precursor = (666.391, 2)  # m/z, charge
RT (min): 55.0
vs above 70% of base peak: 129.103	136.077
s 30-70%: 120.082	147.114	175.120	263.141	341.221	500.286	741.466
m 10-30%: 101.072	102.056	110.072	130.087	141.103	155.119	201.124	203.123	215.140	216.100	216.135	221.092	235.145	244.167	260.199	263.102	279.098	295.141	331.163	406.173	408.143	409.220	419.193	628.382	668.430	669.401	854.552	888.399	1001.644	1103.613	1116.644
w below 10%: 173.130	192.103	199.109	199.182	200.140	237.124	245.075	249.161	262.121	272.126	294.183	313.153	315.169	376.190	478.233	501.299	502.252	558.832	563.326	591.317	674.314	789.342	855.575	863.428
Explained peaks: 120.082 (immonium F), 175.120 (y1), 199.109 (b2-NH3), 216.135 (b2), 313.153 (b3-H2O), 331.163 (b3), 376.190 (internal DFI), 478.233 (b4), 500.286 (y4), 558.832 (y9(2+)), 563.326 (a5), 591.317 (b5), 628.382 (y5), 741.466 (y6), 854.552 (y7), 1116.644 (y9)
Call: SKDFIIKPLDR, 99%
Formula: C61H102N16O17
Matched intensity: 28%
Cleavages seen: 7 of 10
Source protein: Mannosyl-oligosaccharide 1,2-alpha-mannosidase (MNS1, Q8J0Q0)
Location: 389-399
Observed mass: 1330.767 Da
Order not shown by the fragments: S1-K2, P8-D10

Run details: The sample was obtained from Candida albicans. Experimental condition: material: isolated mitochondria; extract: FASP trypsin digest. The proteins had been digested by trypsin. Peptides were fragmented with HCD and the spectra were recorded on LTQ Orbitrap Elite.